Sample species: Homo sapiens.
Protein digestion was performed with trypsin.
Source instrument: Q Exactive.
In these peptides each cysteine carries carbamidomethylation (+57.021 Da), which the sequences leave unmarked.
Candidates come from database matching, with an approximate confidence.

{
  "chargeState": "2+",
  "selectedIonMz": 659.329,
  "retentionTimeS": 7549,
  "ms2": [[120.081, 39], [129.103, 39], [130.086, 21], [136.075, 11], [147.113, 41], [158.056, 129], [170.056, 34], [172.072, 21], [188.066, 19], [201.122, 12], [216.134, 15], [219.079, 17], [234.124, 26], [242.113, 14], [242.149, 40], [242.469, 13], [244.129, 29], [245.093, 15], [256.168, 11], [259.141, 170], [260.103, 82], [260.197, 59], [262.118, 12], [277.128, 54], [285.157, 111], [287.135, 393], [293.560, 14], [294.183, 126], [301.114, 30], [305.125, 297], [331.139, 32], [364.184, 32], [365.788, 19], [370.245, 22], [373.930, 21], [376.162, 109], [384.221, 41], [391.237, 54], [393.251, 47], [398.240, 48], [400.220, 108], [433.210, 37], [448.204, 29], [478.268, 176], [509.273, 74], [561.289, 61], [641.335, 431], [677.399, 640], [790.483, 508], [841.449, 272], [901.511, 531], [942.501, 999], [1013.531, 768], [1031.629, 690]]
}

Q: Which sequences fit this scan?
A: (+43.01)-NFATSLYSMIK
Confidence: 90%
Close rivals: n/a

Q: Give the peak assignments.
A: {"147.11": "y1", "260.20": "y2", "391.24": "y3", "478.27": "y4", "641.34": "y5", "841.45": "y7", "942.50": "y8", "1013.53": "y9", "158.06": "b1", "305.13": "b2", "376.16": "b3", "129.10": "y1-H2O", "130.09": "y1-NH3", "277.13": "a2", "201.12": "int. SL", "219.08": "int. SM", "120.08": "imm(F)", "136.08": "imm(Y)"}

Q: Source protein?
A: Annexin A5 (ANXA5, P08758), residues 291 to 301.